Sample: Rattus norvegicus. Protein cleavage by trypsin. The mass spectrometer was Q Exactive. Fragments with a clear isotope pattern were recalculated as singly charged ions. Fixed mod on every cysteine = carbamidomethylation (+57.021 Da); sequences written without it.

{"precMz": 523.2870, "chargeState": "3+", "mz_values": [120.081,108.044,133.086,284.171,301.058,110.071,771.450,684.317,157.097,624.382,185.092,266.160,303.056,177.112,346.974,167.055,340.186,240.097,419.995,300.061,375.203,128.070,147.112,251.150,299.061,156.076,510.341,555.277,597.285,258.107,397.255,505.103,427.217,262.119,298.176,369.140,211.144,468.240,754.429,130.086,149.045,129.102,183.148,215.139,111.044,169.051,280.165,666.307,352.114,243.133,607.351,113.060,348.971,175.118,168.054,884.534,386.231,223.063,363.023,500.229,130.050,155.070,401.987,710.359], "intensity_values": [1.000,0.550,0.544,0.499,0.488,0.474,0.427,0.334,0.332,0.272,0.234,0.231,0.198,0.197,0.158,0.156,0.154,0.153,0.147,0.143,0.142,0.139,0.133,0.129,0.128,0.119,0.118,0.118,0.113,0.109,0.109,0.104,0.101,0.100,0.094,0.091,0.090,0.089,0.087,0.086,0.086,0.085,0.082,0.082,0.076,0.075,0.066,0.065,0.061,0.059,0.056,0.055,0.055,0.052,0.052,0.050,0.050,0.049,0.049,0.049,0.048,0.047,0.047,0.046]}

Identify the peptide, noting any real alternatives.
SPLEQEIFNLLHK (99%)

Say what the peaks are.
ion	m/z
imm. H	110.071
imm. F	120.081
y1-H2O	129.102
y1-NH3	130.086
y1	147.112
a2	157.097
internal PL-CO	183.148
b2	185.092
internal PL	211.144
internal LE-CO	215.139
internal EQ-H2O	240.097
internal LE	243.133
internal LH	251.150
internal EQ	258.107
internal FN	262.119
y2-H2O	266.160
b3-H2O	280.165
y2	284.171
b3	298.176
internal PLE	340.186
internal IFN	375.203
y6²⁺	386.231
y3	397.255
b4	427.217
y4	510.341
b5	555.277
internal PLEQE	597.285
y5-NH3	607.351
y5	624.382
b6-H2O	666.307
b6	684.317
y6-NH3	754.429
y6	771.450
y7	884.534

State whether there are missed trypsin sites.
Zero missed sites.